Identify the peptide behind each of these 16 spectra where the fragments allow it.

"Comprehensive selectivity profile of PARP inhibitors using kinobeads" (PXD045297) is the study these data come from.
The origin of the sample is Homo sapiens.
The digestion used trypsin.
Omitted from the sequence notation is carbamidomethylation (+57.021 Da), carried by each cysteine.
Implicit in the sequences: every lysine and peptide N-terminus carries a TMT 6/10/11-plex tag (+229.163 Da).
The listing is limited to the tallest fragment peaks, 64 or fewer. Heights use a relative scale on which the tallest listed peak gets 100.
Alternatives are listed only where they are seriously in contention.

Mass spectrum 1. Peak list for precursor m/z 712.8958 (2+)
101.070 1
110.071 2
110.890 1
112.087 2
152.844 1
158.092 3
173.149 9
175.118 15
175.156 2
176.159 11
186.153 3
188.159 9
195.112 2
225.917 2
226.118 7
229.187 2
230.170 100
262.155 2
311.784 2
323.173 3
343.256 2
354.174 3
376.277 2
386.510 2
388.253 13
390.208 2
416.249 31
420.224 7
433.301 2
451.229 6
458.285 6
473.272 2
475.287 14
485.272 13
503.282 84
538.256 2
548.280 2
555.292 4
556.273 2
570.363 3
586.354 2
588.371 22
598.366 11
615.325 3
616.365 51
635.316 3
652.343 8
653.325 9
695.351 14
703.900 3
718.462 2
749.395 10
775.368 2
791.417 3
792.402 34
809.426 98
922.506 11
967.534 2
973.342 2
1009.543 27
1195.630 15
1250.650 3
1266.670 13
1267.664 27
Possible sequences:
1) WSIPPPQQSR (0.99)
Mods: only the fixed ones
Theoretical neutral mass: 1423.7775 Da
Taxon: Homo sapiens
Termini: one end was not made by the enzyme
Ion assignments: 101.070 is Q immonium | 112.087 is R-NH3 immonium | 158.092 is y1-NH3 | 175.118 is y1 | 195.112 is PP internal | 226.118 is PQ internal | 230.170 is intact tag | 262.155 is y2 | 323.173 is PPQ internal | 354.174 is PQQ internal | 388.253 is a1 | 390.208 is y3 | 416.249 is b1 | 420.224 is PPPQ internal | 451.229 is PPQQ internal | 475.287 is a2 | 485.272 is b2-H2O | 503.282 is b2 | 548.280 is PPPQQ internal | 588.371 is a3 | 615.325 is y5 | 616.365 is b3 | 635.316 is PPPQQS internal | 695.351 is y6-NH3 | 703.900 is p-H2O++ | 791.417 is y7-H2O | 792.402 is y7-NH3 | 809.426 is y7 | 922.506 is y8 | 1009.543 is y9

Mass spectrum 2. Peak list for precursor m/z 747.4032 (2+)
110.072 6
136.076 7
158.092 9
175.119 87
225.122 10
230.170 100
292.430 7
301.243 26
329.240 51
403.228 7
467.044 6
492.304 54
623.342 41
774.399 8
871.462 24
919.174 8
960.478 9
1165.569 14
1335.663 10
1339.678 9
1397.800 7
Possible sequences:
1) VYMPNGSLLDR (0.99)
Mods: only the fixed ones
Theoretical neutral mass: 1492.7911 Da
Taxon: Homo sapiens
Termini: one end was not made by the enzyme
Ion assignments: 136.076 is Y immonium | 158.092 is y1-NH3 | 175.119 is y1 | 230.170 is intact tag | 301.243 is a1 | 329.240 is b1 | 403.228 is y3 | 492.304 is b2 | 623.342 is b3 | 774.399 is y7 | 871.462 is y8 | 960.478 is b7-H2O | 1165.569 is y10

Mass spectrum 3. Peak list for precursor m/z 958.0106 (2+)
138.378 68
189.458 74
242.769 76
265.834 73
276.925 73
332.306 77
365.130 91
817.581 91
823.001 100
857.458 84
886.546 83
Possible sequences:
1) DQIEAALSRMPSPGGR isolated at M+1 (0.60)
Ion assignments: 857.458 is b6

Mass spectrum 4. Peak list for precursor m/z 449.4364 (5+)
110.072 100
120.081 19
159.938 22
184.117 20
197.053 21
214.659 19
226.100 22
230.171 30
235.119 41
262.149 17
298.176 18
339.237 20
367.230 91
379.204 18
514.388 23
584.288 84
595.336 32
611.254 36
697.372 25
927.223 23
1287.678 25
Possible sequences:
1) HIDLDPHFNDILGQHSR (0.85)
Mods: only the fixed ones
Theoretical neutral mass: 2242.1446 Da
Taxon: Homo sapiens
Termini: one end was not made by the enzyme
Ion assignments: 110.072 is H immonium | 120.081 is F immonium | 184.117 is b1++ | 230.171 is intact tag | 235.119 is PH internal | 262.149 is y2 | 298.176 is b3++ | 339.237 is a1 | 367.230 is b1 | 584.288 is y5 | 595.336 is b3 | 611.254 is PHFND internal | 697.372 is y6

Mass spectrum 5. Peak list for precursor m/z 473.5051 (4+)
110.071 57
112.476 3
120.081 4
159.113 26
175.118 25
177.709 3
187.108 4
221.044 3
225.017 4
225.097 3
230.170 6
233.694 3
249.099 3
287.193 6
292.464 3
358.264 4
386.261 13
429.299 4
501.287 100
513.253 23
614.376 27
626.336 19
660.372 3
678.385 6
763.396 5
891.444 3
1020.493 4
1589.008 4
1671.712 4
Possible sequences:
1) GVDLASVEQHINSHR (0.99)
Mods: only the fixed ones
Theoretical neutral mass: 1889.9911 Da
Taxon: Homo sapiens
Termini: one end was not made by the enzyme
Ion assignments: 110.071 is H immonium | 159.113 is SV-CO internal | 175.118 is y1 | 187.108 is SV internal | 225.097 is SH internal | 230.170 is intact tag | 287.193 is b1 | 358.264 is a2 | 386.261 is b2 | 501.287 is b3 | 513.253 is y4 | 614.376 is b4 | 626.336 is y5 | 763.396 is y6 | 891.444 is y7 | 1020.493 is y8

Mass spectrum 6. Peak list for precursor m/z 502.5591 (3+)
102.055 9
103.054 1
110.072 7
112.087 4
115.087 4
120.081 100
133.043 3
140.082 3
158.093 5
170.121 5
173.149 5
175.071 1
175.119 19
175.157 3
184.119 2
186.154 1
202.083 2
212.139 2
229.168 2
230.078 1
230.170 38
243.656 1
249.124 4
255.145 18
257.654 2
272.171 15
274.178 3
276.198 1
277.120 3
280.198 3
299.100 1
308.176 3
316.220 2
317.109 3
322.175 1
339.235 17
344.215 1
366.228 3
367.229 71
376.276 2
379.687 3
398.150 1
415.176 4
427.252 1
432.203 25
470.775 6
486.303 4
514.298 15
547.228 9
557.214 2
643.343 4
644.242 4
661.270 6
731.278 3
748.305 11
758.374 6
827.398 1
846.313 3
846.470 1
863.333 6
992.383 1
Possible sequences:
1) HFEDSNDCPR (0.99)
Mods: only the fixed ones
Theoretical neutral mass: 1504.6568 Da
Taxon: Homo sapiens
Termini: one end was not made by the enzyme
Ion assignments: 102.055 is E immonium | 110.072 is H immonium | 112.087 is R-NH3 immonium | 120.081 is F immonium | 133.043 is C(cam) immonium | 158.093 is y1-NH3 | 175.119 is y1 | 184.119 is b1++ | 202.083 is SN internal | 230.078 is ND internal | 230.170 is intact tag | 249.124 is FE-CO internal | 255.145 is y2-NH3 | 257.654 is b2++ | 272.171 is y2 | 277.120 is FE internal | 299.100 is DSN-H2O internal | 317.109 is DSN internal | 322.175 is b3++ | 339.235 is a1 | 367.229 is b1 | 379.687 is b4++ | 415.176 is y3-NH3 | 432.203 is y3 | 486.303 is a2 | 514.298 is b2 | 547.228 is y4 | 643.343 is b3 | 644.242 is y5-NH3 | 661.270 is y5 | 731.278 is y6-NH3 | 748.305 is y6 | 758.374 is b4 | 827.398 is b5-H2O | 846.313 is y7-NH3 | 863.333 is y7 | 992.383 is y8

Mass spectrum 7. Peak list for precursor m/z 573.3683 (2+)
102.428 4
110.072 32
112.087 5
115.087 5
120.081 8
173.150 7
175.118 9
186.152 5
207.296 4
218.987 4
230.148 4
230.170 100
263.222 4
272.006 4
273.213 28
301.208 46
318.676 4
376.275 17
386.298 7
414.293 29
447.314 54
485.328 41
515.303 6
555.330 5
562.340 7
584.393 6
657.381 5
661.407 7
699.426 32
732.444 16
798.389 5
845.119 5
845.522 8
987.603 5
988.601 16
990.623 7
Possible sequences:
1) ALAVDAK (0.99)
Mods: only the fixed ones
Theoretical neutral mass: 1144.7222 Da
Taxon: Homo sapiens
Termini: one end was not made by the enzyme
Ion assignments: 230.170 is intact tag | 273.213 is a1 | 301.208 is b1 | 376.275 is y1 | 386.298 is a2 | 414.293 is b2 | 447.314 is y2 | 485.328 is b3 | 562.340 is y3 | 584.393 is b4 | 661.407 is y4 | 699.426 is b5 | 732.444 is y5 | 845.522 is y6

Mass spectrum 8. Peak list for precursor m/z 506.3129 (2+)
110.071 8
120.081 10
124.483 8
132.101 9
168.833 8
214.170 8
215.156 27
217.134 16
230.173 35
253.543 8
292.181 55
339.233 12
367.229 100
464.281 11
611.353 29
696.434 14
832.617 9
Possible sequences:
1) HPFLVGL (0.90)
Mods: only the fixed ones
Theoretical neutral mass: 1010.6116 Da
Termini: one end was not made by the enzyme
Ion assignments: 110.071 is H immonium | 120.081 is F immonium | 132.101 is y1 | 339.233 is a1 | 367.229 is b1 | 464.281 is b2 | 611.353 is b3

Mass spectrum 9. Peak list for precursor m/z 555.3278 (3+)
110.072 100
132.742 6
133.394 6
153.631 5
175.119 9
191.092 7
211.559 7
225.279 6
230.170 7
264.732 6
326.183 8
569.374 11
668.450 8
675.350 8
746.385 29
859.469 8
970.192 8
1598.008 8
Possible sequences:
1) STEAGALHVLLPAR (0.90)
Mods: only the fixed ones
Theoretical neutral mass: 1662.9620 Da
Taxon: Homo sapiens
Termini: one end was not made by the enzyme
Ion assignments: 110.072 is H immonium | 175.119 is y1 | 230.170 is intact tag | 326.183 is y3-NH3 | 569.374 is y5 | 668.450 is y6 | 675.350 is b5 | 746.385 is b6 | 859.469 is b7

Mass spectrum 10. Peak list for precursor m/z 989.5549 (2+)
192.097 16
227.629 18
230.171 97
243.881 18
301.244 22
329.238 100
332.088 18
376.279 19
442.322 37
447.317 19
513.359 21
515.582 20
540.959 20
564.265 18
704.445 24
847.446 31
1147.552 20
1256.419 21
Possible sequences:
1) VIASSCTPQTSGLAK (0.99)
Mods: only the fixed ones
Theoretical neutral mass: 1977.0971 Da
Taxon: Homo sapiens
Termini: one end was not made by the enzyme
Ion assignments: 230.171 is intact tag | 301.244 is a1 | 329.238 is b1 | 376.279 is y1 | 442.322 is b2 | 447.317 is y2 | 513.359 is b3 | 704.445 is y5 | 847.446 is b6

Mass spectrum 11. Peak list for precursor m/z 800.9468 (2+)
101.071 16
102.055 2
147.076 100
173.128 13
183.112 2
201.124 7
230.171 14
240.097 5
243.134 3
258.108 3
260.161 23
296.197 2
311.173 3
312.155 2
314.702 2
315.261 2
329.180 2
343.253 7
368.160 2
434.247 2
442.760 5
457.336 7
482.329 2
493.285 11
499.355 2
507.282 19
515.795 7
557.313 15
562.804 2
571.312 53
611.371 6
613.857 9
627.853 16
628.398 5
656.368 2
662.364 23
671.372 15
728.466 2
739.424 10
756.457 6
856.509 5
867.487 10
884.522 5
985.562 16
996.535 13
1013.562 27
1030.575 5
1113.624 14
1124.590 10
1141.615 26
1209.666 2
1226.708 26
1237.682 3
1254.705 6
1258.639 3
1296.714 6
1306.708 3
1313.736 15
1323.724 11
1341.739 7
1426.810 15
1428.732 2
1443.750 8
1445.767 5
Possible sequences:
1) IREQQEQLSLQ (0.99)
Mods: only the fixed ones
Theoretical neutral mass: 1599.8783 Da
Taxon: Homo sapiens
Termini: one end was not made by the enzyme
Ion assignments: 101.071 is Q immonium | 102.055 is E immonium | 147.076 is y1 | 173.128 is LS-CO internal | 183.112 is LS-H2O internal | 201.124 is LS internal | 230.171 is intact tag | 240.097 is EQ-H2O internal | 243.134 is y2-NH3 | 258.108 is EQ internal | 260.161 is y2 | 315.261 is a1 | 329.180 is y3-H2O | 343.253 is b1 | 434.247 is b5-NH3++ | 442.760 is b5++ | 482.329 is b2-NH3 | 499.355 is b2 | 507.282 is b6++ | 562.804 is b7-NH3++ | 571.312 is b7++ | 611.371 is b3-NH3 | 627.853 is b8++ | 628.398 is b3 | 662.364 is b9-H2O++ | 671.372 is b9++ | 728.466 is a4 | 739.424 is b4-NH3 | 756.457 is b4 | 867.487 is b5-NH3 | 884.522 is b5 | 985.562 is a6 | 996.535 is b6-NH3 | 1013.562 is b6 | 1113.624 is a7 | 1124.590 is b7-NH3 | 1141.615 is b7 | 1226.708 is a8 | 1237.682 is b8-NH3 | 1254.705 is b8 | 1258.639 is y10 | 1313.736 is a9 | 1323.724 is b9-H2O | 1341.739 is b9

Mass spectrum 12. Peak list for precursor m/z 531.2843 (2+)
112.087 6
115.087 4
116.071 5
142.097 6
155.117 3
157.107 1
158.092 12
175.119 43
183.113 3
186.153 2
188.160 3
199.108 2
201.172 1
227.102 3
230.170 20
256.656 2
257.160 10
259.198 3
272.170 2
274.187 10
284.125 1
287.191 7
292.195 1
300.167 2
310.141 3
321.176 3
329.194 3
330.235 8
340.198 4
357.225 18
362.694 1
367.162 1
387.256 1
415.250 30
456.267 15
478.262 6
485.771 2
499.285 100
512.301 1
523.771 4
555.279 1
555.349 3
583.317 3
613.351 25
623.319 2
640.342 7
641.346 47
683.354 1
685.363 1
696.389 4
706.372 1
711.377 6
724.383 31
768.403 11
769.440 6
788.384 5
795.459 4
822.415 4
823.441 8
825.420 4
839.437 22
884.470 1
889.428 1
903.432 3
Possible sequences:
1) GAGPEM(ox)VR (0.99)
Mods: oxidation on M6
Theoretical neutral mass: 1060.5538 Da
Taxon: Homo sapiens
Termini: one end was not made by the enzyme
Ion assignments: 112.087 is R-NH3 immonium | 157.107 is y1-H2O | 158.092 is y1-NH3 | 175.119 is y1 | 230.170 is intact tag | 257.160 is y2-NH3 | 259.198 is a1 | 274.187 is y2 | 284.125 is GPE internal | 287.191 is b1 | 330.235 is a2 | 357.225 is y3-CH4SO | 387.256 is a3 | 415.250 is b3 | 499.285 is p-CH4SO++ | 512.301 is b4 | 583.317 is y5-CH4SO | 613.351 is a5 | 640.342 is y6-CH4SO | 641.346 is b5 | 711.377 is y7-CH4SO | 724.383 is b6-CH4SO | 788.384 is b6

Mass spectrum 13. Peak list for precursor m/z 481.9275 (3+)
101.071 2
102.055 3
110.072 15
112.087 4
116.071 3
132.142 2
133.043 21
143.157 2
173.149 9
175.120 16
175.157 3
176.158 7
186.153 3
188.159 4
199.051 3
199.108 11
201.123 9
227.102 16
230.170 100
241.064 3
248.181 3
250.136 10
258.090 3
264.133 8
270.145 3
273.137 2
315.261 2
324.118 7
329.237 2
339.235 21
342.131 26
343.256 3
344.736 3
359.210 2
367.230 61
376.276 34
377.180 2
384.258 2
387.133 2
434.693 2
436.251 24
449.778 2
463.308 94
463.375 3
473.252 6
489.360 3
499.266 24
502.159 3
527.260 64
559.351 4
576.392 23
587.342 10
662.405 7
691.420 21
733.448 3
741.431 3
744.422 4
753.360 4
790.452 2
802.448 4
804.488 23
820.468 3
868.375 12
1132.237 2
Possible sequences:
1) HCPEDISK (0.99)
Mods: only the fixed ones
Theoretical neutral mass: 1442.7593 Da
Taxon: Homo sapiens
Termini: one end was not made by the enzyme
Ion assignments: 102.055 is E immonium | 110.072 is H immonium | 133.043 is C(cam) immonium | 199.108 is PE-CO internal | 201.123 is IS internal | 227.102 is PE internal | 230.170 is intact tag | 258.090 is CP internal | 264.133 is b2++ | 324.118 is PED-H2O internal | 339.235 is a1 | 342.131 is PED internal | 367.230 is b1 | 376.276 is y1 | 377.180 is b4++ | 387.133 is CPE internal | 434.693 is b5++ | 463.308 is y2 | 499.266 is a2 | 502.159 is CPED internal | 527.260 is b2 | 576.392 is y3 | 691.420 is y4 | 753.360 is b4 | 802.448 is y5-H2O | 820.468 is y5 | 868.375 is b5

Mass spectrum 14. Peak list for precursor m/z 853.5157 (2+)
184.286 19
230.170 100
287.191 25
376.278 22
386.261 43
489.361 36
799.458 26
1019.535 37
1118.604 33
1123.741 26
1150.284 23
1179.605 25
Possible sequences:
1) GVVGEGAYGVVLK (0.99)
Mods: only the fixed ones
Theoretical neutral mass: 1705.0180 Da
Taxon: Homo sapiens
Termini: one end was not made by the enzyme
Ion assignments: 230.170 is intact tag | 287.191 is b1 | 376.278 is y1 | 386.261 is b2 | 489.361 is y2 | 799.458 is b7 | 1019.535 is b9 | 1118.604 is b10

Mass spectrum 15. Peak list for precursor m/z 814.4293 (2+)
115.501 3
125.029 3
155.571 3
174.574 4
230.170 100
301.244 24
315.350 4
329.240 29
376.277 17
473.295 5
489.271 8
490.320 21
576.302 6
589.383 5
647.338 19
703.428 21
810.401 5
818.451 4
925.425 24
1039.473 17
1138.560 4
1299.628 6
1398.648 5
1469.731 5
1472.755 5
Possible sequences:
1) VCSAYDNVNK (0.99)
Mods: only the fixed ones
Theoretical neutral mass: 1626.8441 Da
Taxon: Homo sapiens
Termini: one end was not made by the enzyme
Ion assignments: 230.170 is intact tag | 301.244 is a1 | 329.240 is b1 | 376.277 is y1 | 473.295 is y2-NH3 | 489.271 is b2 | 490.320 is y2 | 576.302 is b3 | 589.383 is y3 | 647.338 is b4 | 703.428 is y4 | 810.401 is b5 | 818.451 is y5 | 925.425 is b6 | 1039.473 is b7 | 1138.560 is b8 | 1299.628 is y9

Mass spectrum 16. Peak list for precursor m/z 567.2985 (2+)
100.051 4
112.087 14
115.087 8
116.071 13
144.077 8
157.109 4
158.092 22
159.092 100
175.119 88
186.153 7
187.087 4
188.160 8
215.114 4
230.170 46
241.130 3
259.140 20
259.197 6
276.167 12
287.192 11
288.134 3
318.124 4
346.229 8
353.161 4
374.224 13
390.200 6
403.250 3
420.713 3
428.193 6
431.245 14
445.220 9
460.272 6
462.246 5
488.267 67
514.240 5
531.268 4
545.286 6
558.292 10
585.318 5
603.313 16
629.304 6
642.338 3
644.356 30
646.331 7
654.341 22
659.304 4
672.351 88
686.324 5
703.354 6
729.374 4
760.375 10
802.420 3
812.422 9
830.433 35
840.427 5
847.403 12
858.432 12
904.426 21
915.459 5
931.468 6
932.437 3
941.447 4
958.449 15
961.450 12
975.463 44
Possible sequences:
1) GSGGPSWTR (0.99)
Mods: only the fixed ones
Theoretical neutral mass: 1132.5828 Da
Taxon: Homo sapiens
Termini: one end was not made by the enzyme
Ion assignments: 112.087 is R-NH3 immonium | 157.109 is y1-H2O | 158.092 is y1-NH3 | 159.092 is W immonium | 175.119 is y1 | 230.170 is intact tag | 259.140 is y2-NH3 | 259.197 is a1 | 276.167 is y2 | 287.192 is b1 | 288.134 is WT internal | 346.229 is a2 | 374.224 is b2 | 403.250 is a3 | 428.193 is GPSW internal | 431.245 is b3 | 445.220 is y3-NH3 | 460.272 is a4 | 462.246 is y3 | 488.267 is b4 | 531.268 is y4-H2O | 558.292 is p-H2O++ | 585.318 is b5 | 629.304 is y5-NH3 | 644.356 is a6 | 646.331 is y5 | 654.341 is b6-H2O | 672.351 is b6 | 686.324 is y6-NH3 | 703.354 is y6 | 760.375 is y7 | 830.433 is a7 | 840.427 is b7-H2O | 847.403 is y8 | 858.432 is b7